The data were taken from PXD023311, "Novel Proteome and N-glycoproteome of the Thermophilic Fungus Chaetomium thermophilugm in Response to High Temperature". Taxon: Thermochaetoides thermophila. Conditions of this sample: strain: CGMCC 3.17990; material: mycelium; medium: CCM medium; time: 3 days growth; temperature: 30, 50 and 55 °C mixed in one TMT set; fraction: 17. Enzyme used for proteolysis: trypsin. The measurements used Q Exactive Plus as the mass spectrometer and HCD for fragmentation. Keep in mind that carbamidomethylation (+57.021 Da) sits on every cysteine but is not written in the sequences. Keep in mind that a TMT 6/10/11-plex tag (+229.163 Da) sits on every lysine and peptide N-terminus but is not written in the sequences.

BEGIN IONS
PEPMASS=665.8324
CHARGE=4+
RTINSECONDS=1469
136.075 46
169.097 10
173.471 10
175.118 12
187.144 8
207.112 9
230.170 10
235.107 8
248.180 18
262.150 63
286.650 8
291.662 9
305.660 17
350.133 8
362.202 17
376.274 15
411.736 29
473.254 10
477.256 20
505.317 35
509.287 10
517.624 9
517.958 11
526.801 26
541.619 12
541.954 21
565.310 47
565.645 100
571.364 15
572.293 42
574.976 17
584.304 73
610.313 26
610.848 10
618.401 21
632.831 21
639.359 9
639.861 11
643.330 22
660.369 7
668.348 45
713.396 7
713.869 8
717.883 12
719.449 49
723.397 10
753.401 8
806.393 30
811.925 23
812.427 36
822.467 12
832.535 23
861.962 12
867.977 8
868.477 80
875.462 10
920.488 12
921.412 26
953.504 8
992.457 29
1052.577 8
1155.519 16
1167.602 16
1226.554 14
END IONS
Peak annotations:
584.304,b8++
136.075,immonium Y
668.348,b10++
572.293,y4
806.393,y6
411.736,b5++
992.457,y8
921.412,y7
610.313,b3
643.330,y5
632.831,b9++
477.256,b6++
362.202,b4++
305.660,b3++
1155.519,y9
1167.602,b8
1226.554,y10
717.883,b11++
175.118,y1
822.467,b5
723.397,b4
230.170,whole tag
169.097,PA internal
473.254,b2
207.112,AY-CO internal
953.504,b6
235.107,AY internal
1052.577,b7
753.401,b12++
286.650,y4++
350.133,YAD internal
Candidate peptides:
* QDHIVMVDPAVAYADYAPYHR | almost certain, 99%
Modified residues: only the fixed ones
Calculated monoisotopic mass: 2659.3056 Da
Bond coverage: 17 of 20
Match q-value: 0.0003
Species: Chaetomium thermophilum